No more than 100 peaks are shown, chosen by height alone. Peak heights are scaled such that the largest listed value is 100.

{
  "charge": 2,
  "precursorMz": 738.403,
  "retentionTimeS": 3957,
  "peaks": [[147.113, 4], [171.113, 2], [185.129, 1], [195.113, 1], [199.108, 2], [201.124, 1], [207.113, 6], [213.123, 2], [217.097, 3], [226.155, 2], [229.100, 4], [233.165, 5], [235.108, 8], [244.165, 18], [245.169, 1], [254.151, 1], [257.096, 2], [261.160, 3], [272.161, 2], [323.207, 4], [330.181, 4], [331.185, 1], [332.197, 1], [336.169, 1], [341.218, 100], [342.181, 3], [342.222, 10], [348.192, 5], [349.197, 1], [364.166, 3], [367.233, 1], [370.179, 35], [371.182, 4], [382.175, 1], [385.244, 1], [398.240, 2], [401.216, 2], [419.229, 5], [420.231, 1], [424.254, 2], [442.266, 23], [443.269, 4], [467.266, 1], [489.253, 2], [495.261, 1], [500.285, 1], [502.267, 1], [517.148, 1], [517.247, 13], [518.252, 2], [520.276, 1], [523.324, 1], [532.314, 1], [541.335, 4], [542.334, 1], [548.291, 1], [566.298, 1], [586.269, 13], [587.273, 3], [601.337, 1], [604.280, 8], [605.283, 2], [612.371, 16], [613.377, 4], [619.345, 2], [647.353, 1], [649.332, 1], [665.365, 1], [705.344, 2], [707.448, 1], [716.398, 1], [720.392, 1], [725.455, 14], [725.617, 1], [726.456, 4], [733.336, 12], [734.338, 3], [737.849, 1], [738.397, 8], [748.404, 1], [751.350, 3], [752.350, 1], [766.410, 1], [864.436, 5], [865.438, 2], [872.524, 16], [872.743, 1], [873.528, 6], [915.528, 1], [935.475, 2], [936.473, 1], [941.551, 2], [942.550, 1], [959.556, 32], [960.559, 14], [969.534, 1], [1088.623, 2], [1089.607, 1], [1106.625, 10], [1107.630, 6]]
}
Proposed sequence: C(+39.99)LLFSFLAVTPPK (0.75)
Ions assigned: y1 = 147.113; int. AV = 171.113; int. LA = 185.129; int. PP = 195.113; int. TP = 199.108; int. VT = 201.124; int. FS-CO = 207.113; int. FS-H2O = 217.097; y2-H2O = 226.155; a2 = 229.100; int. LF-CO = 233.165; int. FS = 235.108; y2 = 244.165; y2 M+1 = 245.169; int. AVT-H2O = 254.151; b2 = 257.096; int. LF = 261.160; int. AVT = 272.161; y3-H2O = 323.207; int. LFS-H2O = 330.181; int. LFS-H2O M+1 = 331.185; int. FLA = 332.197; y3 = 341.218; a3 = 342.181; y3 M+1 = 342.222; int. LFS = 348.192; int. LFS M+1 = 349.197; int. FSF-H2O = 364.166; b3 = 370.179; b3 M+1 = 371.182; int. FSF = 382.175; int. LAVT = 385.244; int. SFLA = 419.229; int. SFLA M+1 = 420.231; y4-H2O = 424.254; y4 = 442.266; y4 M+1 = 443.269; a4 = 489.253; int. LFSF = 495.261; b4 = 517.247; b4 M+1 = 518.252; y5-H2O = 523.324; y5 = 541.335; y5 M+1 = 542.334; b5-H2O = 586.269; b5-H2O M+1 = 587.273; b5 = 604.280; b5 M+1 = 605.283; y6 = 612.371; y6 M+1 = 613.377; y7-H2O = 707.448; y7 = 725.455; y7 M+1 = 726.456; b6-H2O = 733.336; b6-H2O M+1 = 734.338; prec^2+ = 738.397; b6 = 751.350; b6 M+1 = 752.350; b7 = 864.436; b7 M+1 = 865.438; y8 = 872.524; y8 M+1 = 873.528; b8 = 935.475; b8 M+1 = 936.473; y9-H2O = 941.551; y9-H2O M+1 = 942.550; y9 = 959.556; y9 M+1 = 960.559; y10-H2O = 1088.623; y10-NH3 = 1089.607; y10 = 1106.625; y10 M+1 = 1107.630

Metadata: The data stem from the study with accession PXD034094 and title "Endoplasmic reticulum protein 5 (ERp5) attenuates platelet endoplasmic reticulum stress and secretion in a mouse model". Sample origin: Mus musculus. Conditions of this sample: genotype: wild type; material: platelet releasate; treatment: thrombin 0.5 U/ml; time: 5 min; sex: male. The proteins underwent trypsin digestion. Fragmentation: HCD; instrument: Q Exactive HF.